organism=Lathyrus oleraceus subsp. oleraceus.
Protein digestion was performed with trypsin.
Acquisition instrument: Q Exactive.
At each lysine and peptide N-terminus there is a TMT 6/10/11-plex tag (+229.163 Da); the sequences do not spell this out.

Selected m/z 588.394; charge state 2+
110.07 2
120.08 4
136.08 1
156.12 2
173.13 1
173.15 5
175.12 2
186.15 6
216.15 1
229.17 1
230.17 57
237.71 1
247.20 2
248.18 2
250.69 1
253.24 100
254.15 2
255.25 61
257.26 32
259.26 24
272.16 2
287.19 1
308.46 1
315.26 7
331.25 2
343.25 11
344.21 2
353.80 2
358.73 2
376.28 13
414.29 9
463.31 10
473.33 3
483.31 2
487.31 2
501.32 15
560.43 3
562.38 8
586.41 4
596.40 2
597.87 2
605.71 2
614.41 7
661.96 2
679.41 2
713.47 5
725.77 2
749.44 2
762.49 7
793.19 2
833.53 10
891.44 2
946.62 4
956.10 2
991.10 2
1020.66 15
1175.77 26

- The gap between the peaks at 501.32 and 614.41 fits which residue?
  The gap is 113.09, which matches leucine or isoleucine (L/I), residue mass 113.08.

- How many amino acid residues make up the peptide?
  Residue count: 7.

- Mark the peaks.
  376.28 y(1); 463.31 y(2); 562.38 y(3); 762.49 y(5); 833.53 y(6); 343.25 b(1); 414.29 b(2); 501.32 b(3); 614.41 b(4); 713.47 b(5); 483.31 b(3)-H2O; 596.40 b(4)-H2O; 315.26 a(1); 473.33 a(3); 586.41 a(4); 1175.77 precursor; 254.15 int(ASI-H2O); 272.16 int(ASI); 230.17 tag ion

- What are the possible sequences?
  LASIVSK
Confidence: 0.99

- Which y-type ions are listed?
  y1, y2, y3, y5 and y6.